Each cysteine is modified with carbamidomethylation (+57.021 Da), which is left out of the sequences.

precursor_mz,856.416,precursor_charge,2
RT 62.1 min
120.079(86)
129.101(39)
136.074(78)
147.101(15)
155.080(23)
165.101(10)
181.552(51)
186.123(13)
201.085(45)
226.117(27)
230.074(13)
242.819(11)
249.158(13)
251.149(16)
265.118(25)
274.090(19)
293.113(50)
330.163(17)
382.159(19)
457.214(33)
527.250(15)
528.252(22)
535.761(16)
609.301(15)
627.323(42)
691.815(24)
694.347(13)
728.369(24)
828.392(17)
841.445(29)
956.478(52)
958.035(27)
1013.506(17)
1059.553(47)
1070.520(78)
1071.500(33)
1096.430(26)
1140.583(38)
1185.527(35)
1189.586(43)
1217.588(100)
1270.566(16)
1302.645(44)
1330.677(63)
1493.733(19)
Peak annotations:
- y3 +YEA, 382.159
- b4, 457.214
- b5 +A, 528.252
- b6 +V, 627.323
- b7 +T, 728.369
- b8 +L, 841.445
- b9 +D, 956.478
- b10 +G, 1013.506
- b11 +G, 1070.520
- b11++, 535.761
- b12 +F, 1217.588
- b12++, 609.301
- b13 +I, 1330.677
- b14 +Y, 1493.733
- y2-H2O, 201.085
- b11-NH3++, 527.250
- a12, 1189.586
- internal YE-CO, 265.118
- internal YE, 293.113
- internal TLD, 330.163
- immonium F, 120.079
- immonium Y, 136.074
Peptide: NRADAVTLDGGFIYEA
Est. probability: 99%
Mods: none | Intensity explained: 61% | Bond coverage: 11 of 15 | Protein: Lactotransferrin (LTF, P02788) | Residues: 71-86 | Species: Homo sapiens | Precursor neutral mass: 1710.817 Da | Order taken from the database: N1-D4, E15-A16

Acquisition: Sample organism: Homo sapiens. Sample details: material: tear fluid; extract: endogenous peptides (10 kDa filtrate). Data were acquired on peptides that had not been treated with a protease. Spectra were acquired by HCD fragmentation; the instrument was Orbitrap Eclipse.